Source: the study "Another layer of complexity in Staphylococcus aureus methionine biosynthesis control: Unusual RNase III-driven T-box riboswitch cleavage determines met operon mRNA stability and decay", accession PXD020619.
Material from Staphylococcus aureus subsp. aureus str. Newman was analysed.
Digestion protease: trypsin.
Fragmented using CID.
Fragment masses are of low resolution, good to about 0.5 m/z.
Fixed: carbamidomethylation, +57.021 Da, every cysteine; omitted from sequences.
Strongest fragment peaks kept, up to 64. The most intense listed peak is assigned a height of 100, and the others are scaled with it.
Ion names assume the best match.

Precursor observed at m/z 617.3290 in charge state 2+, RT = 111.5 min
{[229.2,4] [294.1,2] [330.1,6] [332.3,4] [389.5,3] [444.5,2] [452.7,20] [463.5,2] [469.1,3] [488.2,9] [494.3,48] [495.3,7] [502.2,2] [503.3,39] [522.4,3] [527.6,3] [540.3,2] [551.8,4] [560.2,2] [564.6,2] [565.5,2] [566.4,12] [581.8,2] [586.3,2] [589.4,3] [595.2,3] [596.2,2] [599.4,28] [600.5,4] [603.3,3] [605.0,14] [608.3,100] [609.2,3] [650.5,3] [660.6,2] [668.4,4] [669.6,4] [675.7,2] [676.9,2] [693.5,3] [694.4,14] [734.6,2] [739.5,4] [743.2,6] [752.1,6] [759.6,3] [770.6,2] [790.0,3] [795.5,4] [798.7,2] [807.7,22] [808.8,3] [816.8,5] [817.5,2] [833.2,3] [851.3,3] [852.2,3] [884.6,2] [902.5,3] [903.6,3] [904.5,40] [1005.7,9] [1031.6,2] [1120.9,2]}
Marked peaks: y2 +FR(+10) = 332.3, y4 +AY = 566.4, y5 +Q = 694.4, y6 +L = 807.7, y7 +P = 904.5, y7²⁺ = 452.7, y8 +T = 1005.7, y8²⁺ = 503.3, b2 +LD = 229.2, b3 +T = 330.1, b5 +PL = 540.3, b6 +Q = 668.4, b7 +A = 739.5, b8 +Y = 902.5, y8-H2O²⁺ = 494.3, b5-H2O = 522.4, b6-H2O = 650.5, b8-H2O = 884.6, b9-H2O = 1031.6, parent-H2O²⁺ = 608.3, y6 isotope = 808.8
Top hit: LDTPLQAYFR(+10) - confident, 99%
Mods: a heavy SILAC label on R10 | Molecular formula: C51[13C]6H86N10[15N]4O16 | Calculated monoisotopic mass: 1232.6429 Da | Error: +0.4 ppm | Explained intensity: 66% | Backbone bonds with an ion: 7 of 9 | Measured neutral mass: 1232.643 Da | Residues the ladder does not order: L1-D2, F9-R10